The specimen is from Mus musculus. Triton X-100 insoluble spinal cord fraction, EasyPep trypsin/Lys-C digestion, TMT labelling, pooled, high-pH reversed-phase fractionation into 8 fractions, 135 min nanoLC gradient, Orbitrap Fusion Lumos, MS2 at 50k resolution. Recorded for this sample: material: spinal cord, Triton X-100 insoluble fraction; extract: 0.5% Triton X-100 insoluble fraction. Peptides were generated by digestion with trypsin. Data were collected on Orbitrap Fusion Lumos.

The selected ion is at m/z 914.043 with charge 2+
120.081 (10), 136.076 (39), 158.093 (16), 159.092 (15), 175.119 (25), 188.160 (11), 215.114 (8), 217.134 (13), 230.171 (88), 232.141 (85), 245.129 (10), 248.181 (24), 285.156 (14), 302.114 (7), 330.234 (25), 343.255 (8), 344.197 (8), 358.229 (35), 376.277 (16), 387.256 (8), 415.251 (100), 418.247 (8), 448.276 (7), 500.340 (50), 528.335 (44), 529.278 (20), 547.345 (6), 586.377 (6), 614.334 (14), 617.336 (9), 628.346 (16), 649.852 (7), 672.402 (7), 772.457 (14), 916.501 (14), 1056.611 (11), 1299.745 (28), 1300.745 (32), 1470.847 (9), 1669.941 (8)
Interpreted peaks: 175.119 is y1+, 232.141 is y2+, 672.402 is y6+, 1299.745 is y12+, 358.229 is b1+, 415.251 is b2+, 528.335 is b3+, 772.457 is b5+, 1056.611 is b8+, 158.093 is y1-NH3+, 215.114 is y2-NH3+, 330.234 is a1+, 387.256 is a2+, 500.340 is a3+, 217.134 is internal PF-CO, 245.129 is internal PF, 285.156 is internal VGQ, 344.197 is internal PFV, 529.278 is internal PFVGQ, 628.346 is internal PFVGQV, 120.081 is immonium F, 230.171 is whole tag, 1300.745 is y12+ M+1
Ranked matches:
* [TMT6plex]-QGIPFVGQVLLVDGR (99%)
Elemental formula: C81[13C]4H140N21[15N]O22 | Theoretical neutral mass: 1826.0617 Da | Intensity explained: 76% | Backbone bonds with an ion: 8 of 14 | Organism: Mus musculus | Precursor neutral mass: 1826.071 Da